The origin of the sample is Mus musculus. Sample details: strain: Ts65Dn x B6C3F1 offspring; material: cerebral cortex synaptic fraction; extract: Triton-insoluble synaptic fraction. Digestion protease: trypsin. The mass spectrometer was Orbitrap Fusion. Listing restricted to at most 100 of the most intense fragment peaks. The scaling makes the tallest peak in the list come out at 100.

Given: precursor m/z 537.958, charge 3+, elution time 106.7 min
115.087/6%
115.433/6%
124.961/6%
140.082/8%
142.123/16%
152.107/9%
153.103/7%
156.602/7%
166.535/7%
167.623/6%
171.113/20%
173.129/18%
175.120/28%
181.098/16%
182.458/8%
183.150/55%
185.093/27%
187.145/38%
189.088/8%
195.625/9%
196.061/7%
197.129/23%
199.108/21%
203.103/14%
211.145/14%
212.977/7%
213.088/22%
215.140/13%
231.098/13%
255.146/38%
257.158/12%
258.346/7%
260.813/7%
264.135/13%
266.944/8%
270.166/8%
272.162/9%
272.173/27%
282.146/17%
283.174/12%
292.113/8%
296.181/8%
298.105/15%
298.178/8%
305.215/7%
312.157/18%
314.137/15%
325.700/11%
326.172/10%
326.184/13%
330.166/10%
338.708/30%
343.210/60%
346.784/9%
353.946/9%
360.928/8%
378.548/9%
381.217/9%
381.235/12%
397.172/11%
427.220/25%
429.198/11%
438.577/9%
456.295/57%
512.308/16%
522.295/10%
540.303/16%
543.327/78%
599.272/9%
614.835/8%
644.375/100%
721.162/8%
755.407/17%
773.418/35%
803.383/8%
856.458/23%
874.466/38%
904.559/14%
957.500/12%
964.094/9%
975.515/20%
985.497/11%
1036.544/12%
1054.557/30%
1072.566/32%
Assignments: y_1 (175.120), y_2 (272.173), y_3 (343.210), y_4 (456.295), y_5 (543.327), y_6 (644.375), y_7 (773.418), y_8 (874.466), y_9 (975.515), y_10 (1072.566), b_2 (215.140), b_3 (330.166), b_4 (427.220), b_5 (540.303), y_2-NH3 (255.146), y_3-NH3 (326.184), y_7-H2O (755.407), y_8-H2O (856.458), y_9-H2O (957.500), y_10-H2O (1054.557), b_2-H2O (197.129), b_3-H2O (312.157), b_5-H2O (522.295), a_2 (187.145), a_5 (512.308), internal-PT-CO (171.113), internal-PT-H2O (181.098), internal-PI-CO (183.150), internal-DP-CO (185.093), internal-TS (189.088), internal-PT (199.108), internal-TT (203.103), internal-PI (211.145), internal-DP (213.088), internal-TE (231.098), internal-SIA (272.162), internal-TDP (314.137), internal-DPI (326.172), internal-PTTE (429.198)
Peptide matches:
1. LTDPIPTTETSIAPR	confident
Modified residues: none
Molecular formula: C70H118N18O25
Calculated mass: 1610.8516 Da
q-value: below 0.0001
Species: Mus musculus
Order taken from the database: L1-T2